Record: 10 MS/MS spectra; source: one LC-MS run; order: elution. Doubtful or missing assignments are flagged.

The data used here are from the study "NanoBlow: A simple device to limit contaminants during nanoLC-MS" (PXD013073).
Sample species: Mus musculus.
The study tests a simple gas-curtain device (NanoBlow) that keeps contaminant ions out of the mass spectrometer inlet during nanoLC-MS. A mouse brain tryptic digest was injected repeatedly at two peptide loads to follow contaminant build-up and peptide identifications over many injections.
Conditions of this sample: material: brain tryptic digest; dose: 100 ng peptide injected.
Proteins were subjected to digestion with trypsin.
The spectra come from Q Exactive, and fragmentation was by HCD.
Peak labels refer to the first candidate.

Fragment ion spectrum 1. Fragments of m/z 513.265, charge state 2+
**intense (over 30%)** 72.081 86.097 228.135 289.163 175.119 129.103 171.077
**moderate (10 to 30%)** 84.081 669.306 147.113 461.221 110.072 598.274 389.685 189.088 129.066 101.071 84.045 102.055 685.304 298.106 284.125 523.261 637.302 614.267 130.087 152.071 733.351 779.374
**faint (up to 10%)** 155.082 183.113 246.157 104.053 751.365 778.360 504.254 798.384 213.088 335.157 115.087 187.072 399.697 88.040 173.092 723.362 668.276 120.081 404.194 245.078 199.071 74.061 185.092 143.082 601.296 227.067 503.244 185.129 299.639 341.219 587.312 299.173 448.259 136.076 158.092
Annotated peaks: 175.12 y1 +R | 289.16 y2 +N | 404.19 y3 +D | 614.27 y5 +GH(+15.99) | 685.30 y6 +A | 798.38 y7 +L | 399.70 y7^2 | 129.07 b2 +AG | 228.14 b3 +V | 341.22 b4 +L | 158.09 y1-NH3 | 668.28 y6-NH3 | 101.07 a2 | 504.25 p-H2O^2 | 185.13 internal LA | 72.08 imm V | 86.10 imm L/I | 88.04 imm D | 110.07 imm H
Candidate: AGVLAGH(+15.99)DNR
Posterior probability: 60%

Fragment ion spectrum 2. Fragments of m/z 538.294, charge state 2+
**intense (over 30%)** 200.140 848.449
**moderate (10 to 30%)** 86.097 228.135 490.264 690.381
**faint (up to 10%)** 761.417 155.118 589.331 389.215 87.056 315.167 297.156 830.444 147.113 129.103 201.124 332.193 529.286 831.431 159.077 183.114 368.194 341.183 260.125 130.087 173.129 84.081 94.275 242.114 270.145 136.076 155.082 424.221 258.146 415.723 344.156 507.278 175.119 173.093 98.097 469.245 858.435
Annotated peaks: 147.11 y1 +K | 332.19 y3 +GQ | 389.22 y4 +G | 490.26 y5 +T | 589.33 y6 +V | 690.38 y7 +T | 761.42 y8 +A | 848.45 y9 +S | 228.14 b2 +(+57.02)-GL | 315.17 b3 +S | 129.10 y1-H2O | 130.09 y1-NH3 | 258.15 y2-NH3 | 830.44 y9-H2O | 415.72 y9-H2O^2 | 297.16 b3-H2O | 368.19 b4-H2O | 469.25 b5-H2O | 87.06 a1 | 200.14 a2 | 529.29 p-H2O^2 | 155.08 internal AT-H2O | 159.08 internal SA | 173.09 internal AT | 173.13 internal LS-CO | 183.11 internal LS-H2O | 201.12 internal LS | 242.11 internal SAT-H2O | 260.13 internal SAT | 344.16 internal TGGQ | 84.08 imm K-NH3 | 86.10 imm L/I
Candidate: (+57.02)-GLSATVTGGQK
Posterior probability: 60%

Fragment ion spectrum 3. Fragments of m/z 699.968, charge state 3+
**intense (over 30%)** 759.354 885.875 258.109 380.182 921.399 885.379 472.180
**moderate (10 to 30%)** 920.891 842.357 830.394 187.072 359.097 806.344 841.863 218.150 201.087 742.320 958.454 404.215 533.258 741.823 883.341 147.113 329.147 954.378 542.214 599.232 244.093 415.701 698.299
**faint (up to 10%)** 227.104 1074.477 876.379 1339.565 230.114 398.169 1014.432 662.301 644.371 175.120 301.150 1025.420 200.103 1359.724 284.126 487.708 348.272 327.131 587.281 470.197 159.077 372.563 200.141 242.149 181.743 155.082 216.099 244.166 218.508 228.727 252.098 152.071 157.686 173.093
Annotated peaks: no assignments
Candidate: no confident match

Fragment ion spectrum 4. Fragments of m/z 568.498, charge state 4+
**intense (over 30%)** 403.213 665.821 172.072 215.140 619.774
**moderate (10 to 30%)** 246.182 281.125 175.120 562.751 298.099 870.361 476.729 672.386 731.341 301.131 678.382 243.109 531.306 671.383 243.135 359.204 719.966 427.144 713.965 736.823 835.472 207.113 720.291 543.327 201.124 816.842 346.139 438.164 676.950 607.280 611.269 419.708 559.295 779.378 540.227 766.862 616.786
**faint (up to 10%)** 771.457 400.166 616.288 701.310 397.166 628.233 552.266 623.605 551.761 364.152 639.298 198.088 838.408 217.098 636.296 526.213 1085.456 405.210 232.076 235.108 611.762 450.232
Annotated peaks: 175.12 y1 +R | 403.21 y3 +PM | 531.31 y4 +K | 678.38 y5 +F | 838.41 y6 +C(+57.02) | 419.71 y6^2 | 476.73 y7^2 +N | 562.75 y9^2 +GD | 619.77 y10^2 +N | 701.31 y11^2 +Y | 736.82 y12^2 +A | 816.84 y13^2 +C(+57.02) | 623.61 y15^3 +HV | 676.95 y16^3 +C(+57.02) | 719.97 y17^3 +E | 243.14 b2 +LE | 540.23 b4 +C(+57.02)H | 639.30 b5 +V | 400.17 b6^2 +C(+57.02) | 870.36 b7 +A | 611.27 y10-NH3^2 | 215.14 a2 | 172.07 internal NG | 207.11 internal AY-CO | 232.08 internal C(+57.02)A | 235.11 internal AY | 298.10 internal C(+57.02)H | 397.17 internal C(+57.02)HV | 427.14 internal EC(+57.02)H | 526.21 internal EC(+57.02)HV
Candidate: LEC(+57.02)HVC(+57.02)AYNGDNC(+57.02)FKPMR
Posterior probability: 99%
PTMs: carbamidomethylation on C3, carbamidomethylation on C6 and carbamidomethylation on C13
Order taken from the database: G10-D11, P16-M17

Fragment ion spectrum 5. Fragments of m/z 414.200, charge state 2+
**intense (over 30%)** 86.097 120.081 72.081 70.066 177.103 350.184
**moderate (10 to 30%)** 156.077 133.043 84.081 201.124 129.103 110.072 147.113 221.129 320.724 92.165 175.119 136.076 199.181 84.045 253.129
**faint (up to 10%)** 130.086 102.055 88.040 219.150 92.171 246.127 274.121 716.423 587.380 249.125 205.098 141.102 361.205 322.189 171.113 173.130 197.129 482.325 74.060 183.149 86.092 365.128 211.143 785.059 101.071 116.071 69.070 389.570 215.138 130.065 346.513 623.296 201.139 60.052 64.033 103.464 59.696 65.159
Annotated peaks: no assignments
Candidate: no reliable match

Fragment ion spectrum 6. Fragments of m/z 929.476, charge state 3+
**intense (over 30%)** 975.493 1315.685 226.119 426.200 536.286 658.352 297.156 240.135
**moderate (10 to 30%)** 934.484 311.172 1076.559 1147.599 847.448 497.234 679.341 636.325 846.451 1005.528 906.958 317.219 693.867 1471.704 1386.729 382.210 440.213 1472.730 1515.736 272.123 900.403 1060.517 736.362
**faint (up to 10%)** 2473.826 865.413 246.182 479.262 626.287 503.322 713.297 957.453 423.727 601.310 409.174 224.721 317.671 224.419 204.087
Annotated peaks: 246.18 y2 +VK | 317.22 y3 +A | 503.32 y5 +SV | 847.45 y8 +SEQ | 934.48 y9 +S | 1005.53 y10 +A | 1076.56 y11 +A | 1147.60 y12 +A | 1315.69 y14 +PA | 658.35 y14^2 | 1386.73 y15 +A | 693.87 y15^2 | 226.12 b2 +(+57.02)-AP | 297.16 b3 +A | 536.29 b6 +PAA | 846.45 b10 | 975.49 b11 +E | 1471.70 b16 | 601.31 y13-NH3^2 | 240.14 internal APA | 272.12 internal AAE | 311.17 internal APAA | 382.21 internal PAAAA | 426.20 internal AEPQ | 440.21 internal PAAAE | 479.26 internal PAAPAA | 497.23 internal PQAEA
Candidate: (+57.02)-APAPAAPAAAEPQAEAPAAAASSEQSVAVK
Posterior probability: 65%

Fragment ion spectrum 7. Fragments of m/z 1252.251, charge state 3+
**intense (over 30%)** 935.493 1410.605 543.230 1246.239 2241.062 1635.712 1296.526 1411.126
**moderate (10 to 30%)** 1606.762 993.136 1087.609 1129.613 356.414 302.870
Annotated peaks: 935.49 y8 | 543.23 b5 | 1246.24 p-NH3^3
Candidate: HGGYQPSDEHKTDLNPDNLQGGDDLDPNYVLSSR isolated at M+1
Posterior probability: 20%
Not ruled out: HGGYQPSDEHKTDLNPDN(+0.98)LQGGDDLDPNYVLSSR - 15%; HGGYQPSDEHKTDLN(+0.98)PDNLQGGDDLDPNYVLSSR - 10%; HGGYQPSDEHKTDLNPDNLQ(+0.98)GGDDLDPNYVLSSR - 5%

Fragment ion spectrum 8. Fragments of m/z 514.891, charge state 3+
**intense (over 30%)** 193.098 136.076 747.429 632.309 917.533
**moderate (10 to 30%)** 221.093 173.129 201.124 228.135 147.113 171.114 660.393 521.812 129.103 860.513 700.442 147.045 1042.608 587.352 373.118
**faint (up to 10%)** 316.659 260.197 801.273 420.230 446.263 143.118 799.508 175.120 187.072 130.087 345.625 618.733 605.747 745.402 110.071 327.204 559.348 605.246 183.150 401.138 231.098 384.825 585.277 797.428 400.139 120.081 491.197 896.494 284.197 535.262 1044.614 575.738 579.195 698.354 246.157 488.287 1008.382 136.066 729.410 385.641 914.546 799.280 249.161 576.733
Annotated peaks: 147.11 y1 +K | 260.20 y2 +L | 420.23 y3 +C(+57.02) | 535.26 y4 +D | 632.31 y5 +P | 316.66 y5^2 | 745.40 y6 +L | 576.73 y9^2 +PE(+52.91)Q | 605.25 y10^2 +G | 221.09 b2 +GY | 129.10 y1-H2O | 130.09 y1-NH3 | 193.10 a2 | 373.12 internal PDC(+57.02) | 136.08 imm Y | 605.75 y10^2 M+1
Candidate: GYLGPEQLPDC(+57.02)LK with an iron(III) ion in place of three protons (+52.911 Da); the site is not settled
Posterior probability: 90%

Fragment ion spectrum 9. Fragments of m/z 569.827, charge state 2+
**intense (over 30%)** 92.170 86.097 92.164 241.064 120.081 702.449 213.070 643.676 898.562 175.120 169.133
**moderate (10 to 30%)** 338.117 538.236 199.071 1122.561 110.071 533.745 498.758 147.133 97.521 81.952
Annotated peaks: 175.12 y1 +R | 702.45 y6 | 898.56 y8 +PV | 241.06 b2 +C(+39.99)P | 338.12 b3 +P | 538.24 b5 +VT | 213.07 a2 | 86.10 imm L/I
Candidate: C(+39.99)PPVTTVLIR
Posterior probability: 65%

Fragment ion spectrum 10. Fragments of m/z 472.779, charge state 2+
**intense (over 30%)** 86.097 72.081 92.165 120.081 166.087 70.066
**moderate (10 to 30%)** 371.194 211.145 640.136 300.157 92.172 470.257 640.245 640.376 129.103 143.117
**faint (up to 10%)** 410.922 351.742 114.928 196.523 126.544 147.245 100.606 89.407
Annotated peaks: 166.09 y1 +F | 300.16 b3 +ADI | 371.19 b4 +A | 470.26 b5 +V | 211.15 internal PL | 70.07 imm P | 72.08 imm V | 86.10 imm L/I | 120.08 imm F
Candidate: ADIAVPLVF
Posterior probability: 98%
PTMs: none
Order taken from the database: A1-I3, P6-V8